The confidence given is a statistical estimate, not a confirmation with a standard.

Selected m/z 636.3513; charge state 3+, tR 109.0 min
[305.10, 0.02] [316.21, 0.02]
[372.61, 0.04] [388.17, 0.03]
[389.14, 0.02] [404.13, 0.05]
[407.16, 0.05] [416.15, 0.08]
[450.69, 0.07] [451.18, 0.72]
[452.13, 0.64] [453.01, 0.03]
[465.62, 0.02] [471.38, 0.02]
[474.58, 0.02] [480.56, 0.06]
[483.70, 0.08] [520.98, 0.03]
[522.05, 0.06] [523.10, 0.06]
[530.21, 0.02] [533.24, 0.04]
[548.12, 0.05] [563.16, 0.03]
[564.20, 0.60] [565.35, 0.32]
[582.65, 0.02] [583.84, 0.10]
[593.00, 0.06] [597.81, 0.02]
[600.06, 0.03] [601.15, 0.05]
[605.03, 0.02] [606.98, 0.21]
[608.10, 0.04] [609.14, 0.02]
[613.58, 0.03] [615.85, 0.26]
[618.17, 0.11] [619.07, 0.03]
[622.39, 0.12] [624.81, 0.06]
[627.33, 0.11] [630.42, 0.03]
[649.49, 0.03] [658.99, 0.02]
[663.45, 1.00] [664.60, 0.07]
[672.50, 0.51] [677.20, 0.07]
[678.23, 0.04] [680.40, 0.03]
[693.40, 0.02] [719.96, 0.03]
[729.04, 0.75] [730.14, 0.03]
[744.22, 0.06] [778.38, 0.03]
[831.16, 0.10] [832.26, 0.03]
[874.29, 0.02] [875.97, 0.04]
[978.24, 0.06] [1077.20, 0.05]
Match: [TMTpro]-EEAANM[Oxidation]YTILK[TMTpro]
Confidence in the match: probable
Molecular formula: C72[13C]14H141N15[15N]4O26S | Theoretical neutral mass: 1906.0367 Da | Mass error: -2.4 ppm | Neutral mass: 1906.032 Da | Residues the ladder does not order: E1-E2, A3-M6
Ions assigned:
451.18	y1
471.38	y5++
483.70	b6++
563.16	b2
564.20	y2
615.85	b8++
663.45	b9-H2O++
672.50	b9++ or y9++
729.04	b10++
778.38	y4

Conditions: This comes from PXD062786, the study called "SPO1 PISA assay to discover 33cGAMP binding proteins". Sample from Bacillus phage SPO1. Conditions of this sample: material: phage-infected cell lysate; extract: soluble protein after heat treatment (PISA); multiplexed conditions: buffer control, 3′3′-cGAMP 200 µM, 3′3′-cGG 200 µM; heat gradient 48–58 °C. Proteins were digested with trypsin. Data were collected with CID fragmentation on Orbitrap Eclipse. Fragments were measured at unit resolution, so match them within 0.5 m/z.